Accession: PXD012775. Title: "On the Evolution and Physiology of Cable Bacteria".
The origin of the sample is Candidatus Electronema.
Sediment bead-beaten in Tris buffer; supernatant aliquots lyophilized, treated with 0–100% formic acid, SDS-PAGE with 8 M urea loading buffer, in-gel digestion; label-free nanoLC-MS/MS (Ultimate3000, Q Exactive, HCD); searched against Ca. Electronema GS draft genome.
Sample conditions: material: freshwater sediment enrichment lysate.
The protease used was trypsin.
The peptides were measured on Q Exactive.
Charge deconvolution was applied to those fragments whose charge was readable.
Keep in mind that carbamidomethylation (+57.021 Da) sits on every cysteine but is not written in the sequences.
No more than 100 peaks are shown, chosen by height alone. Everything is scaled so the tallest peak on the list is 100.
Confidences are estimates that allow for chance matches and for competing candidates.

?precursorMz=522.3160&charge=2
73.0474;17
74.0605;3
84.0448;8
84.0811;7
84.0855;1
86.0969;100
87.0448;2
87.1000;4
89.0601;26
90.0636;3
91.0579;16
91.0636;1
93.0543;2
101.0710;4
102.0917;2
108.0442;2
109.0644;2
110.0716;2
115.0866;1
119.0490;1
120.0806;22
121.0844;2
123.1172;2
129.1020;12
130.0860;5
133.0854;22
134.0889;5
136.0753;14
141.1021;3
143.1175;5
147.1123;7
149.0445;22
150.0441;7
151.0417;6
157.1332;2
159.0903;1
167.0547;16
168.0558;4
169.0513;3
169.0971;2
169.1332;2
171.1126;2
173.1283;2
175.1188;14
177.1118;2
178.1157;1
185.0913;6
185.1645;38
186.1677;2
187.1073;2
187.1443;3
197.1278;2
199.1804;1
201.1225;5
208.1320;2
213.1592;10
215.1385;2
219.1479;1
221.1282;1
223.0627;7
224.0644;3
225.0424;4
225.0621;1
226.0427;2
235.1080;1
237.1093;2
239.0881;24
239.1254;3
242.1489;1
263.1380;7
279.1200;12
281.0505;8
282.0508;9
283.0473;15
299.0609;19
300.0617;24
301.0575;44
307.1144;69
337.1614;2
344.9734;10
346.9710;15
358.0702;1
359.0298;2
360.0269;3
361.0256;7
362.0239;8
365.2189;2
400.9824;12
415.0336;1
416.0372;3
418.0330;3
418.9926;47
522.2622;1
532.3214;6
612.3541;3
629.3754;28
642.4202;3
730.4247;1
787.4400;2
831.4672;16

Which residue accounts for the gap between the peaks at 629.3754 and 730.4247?
For a gap of 101.0493, the match is threonine (T), with residue mass 101.0477.

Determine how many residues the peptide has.
9 residues.

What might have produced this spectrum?
IVTTPPIFR
Estimated probability: 95%

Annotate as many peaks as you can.
74.0605 [imm(T)]; 86.0969 [imm(L/I)]; 87.1000 [imm(L/I) isotope]; 120.0806 [imm(F)]; 121.0844 [imm(F) isotope]; 175.1188 [y1]; 185.1645 [a2]; 186.1677 [a2 isotope]; 213.1592 [b2]; 532.3214 [y4]; 612.3541 [y5-NH3]; 629.3754 [y5]; 730.4247 [y6]; 831.4672 [y7]

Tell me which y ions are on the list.
y1, y4, y5, y6 and y7.

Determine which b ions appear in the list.
b2.

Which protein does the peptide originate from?
Peptidoglycan binding domain-containing protein (CDV28_10443, A0A521G3U6), residues 201 to 209.

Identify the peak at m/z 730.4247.
At m/z 730.4247 the ion is y6, which denotes the last 6 residues (TPPIFR), charge 1+.